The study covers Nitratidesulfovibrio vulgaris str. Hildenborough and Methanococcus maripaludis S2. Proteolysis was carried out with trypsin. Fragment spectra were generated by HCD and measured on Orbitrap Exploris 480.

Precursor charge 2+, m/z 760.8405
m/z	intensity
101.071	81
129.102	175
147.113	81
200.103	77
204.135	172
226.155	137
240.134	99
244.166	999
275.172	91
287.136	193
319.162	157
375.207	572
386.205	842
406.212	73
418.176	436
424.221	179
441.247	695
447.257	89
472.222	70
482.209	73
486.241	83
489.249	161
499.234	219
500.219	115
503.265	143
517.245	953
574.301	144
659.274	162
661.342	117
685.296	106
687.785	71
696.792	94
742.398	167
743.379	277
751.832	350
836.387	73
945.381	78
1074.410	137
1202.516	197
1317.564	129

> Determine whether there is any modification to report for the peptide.
No, there is none to report.

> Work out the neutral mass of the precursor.
1519.666 Da, i.e. (m/z − 1.00728) × 2.

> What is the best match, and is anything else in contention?
YRSYDEMEKDGK
Probability correct: 0.99
Lower-ranked matches: none in contention

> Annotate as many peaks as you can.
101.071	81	none
129.102	175	y1-H2O
147.113	81	y1
200.103	77	none
204.135	172	y2
226.155	137	none
240.134	99	none
244.166	999	none
275.172	91	none
287.136	193	none
319.162	157	y3
375.207	572	none
386.205	842	none
406.212	73	none
418.176	436	none
424.221	179	none
441.247	695	none
447.257	89	y4
472.222	70	none
482.209	73	none
486.241	83	none
489.249	161	none
499.234	219	none
500.219	115	none
503.265	143	none
517.245	953	none
574.301	144	none
659.274	162	b10++
661.342	117	none
685.296	106	b5
687.785	71	b11++
696.792	94	none
742.398	167	none
743.379	277	none
751.832	350	prec-H2O++
836.387	73	y7
945.381	78	b7
1074.410	137	b8
1202.516	197	b9
1317.564	129	none

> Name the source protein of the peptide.
Large ribosomal subunit protein uL2 (rpl2, Q6LX08, Methanococcus maripaludis), residues 30 to 41.